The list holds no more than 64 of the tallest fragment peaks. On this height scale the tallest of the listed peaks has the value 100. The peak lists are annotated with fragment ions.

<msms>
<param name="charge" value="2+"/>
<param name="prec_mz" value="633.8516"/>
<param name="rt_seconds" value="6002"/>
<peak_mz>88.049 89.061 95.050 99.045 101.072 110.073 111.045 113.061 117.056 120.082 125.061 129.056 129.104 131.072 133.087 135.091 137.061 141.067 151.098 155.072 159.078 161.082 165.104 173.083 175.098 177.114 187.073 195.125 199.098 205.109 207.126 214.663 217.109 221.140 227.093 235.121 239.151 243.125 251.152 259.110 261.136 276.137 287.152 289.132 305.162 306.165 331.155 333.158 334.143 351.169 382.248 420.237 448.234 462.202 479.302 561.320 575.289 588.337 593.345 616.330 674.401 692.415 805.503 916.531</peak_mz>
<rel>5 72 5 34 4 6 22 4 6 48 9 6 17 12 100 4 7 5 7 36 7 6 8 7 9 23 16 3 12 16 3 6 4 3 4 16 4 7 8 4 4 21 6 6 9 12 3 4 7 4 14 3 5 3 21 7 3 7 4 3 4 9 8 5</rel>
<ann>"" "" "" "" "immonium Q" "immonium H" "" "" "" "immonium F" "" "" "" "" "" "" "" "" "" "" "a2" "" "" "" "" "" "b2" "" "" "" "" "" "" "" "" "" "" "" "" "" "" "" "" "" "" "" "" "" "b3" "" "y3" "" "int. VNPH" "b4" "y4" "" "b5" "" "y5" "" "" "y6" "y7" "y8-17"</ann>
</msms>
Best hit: GEFQIVNPHLL [0.99]
Mass error: +9.3 ppm; Intensity explained: 21%; Bonds covered: 7 of 10; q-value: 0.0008; From protein: Ribonucleoside-diphosphate reductase large subunit (RRM1, P23921); Residues: 632-642; Precursor neutral mass: 1265.689 Da

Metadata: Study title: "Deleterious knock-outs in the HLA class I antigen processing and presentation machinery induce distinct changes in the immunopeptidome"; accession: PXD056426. The material is from Homo sapiens. Sample details: strain: HAP1; material: cultured cells; extract: HLA class I immunopeptides (W6/32 immunoprecipitation). Sample preparation did not include digestion with a protease. Recorded with HCD fragmentation (instrument: Q Exactive HF).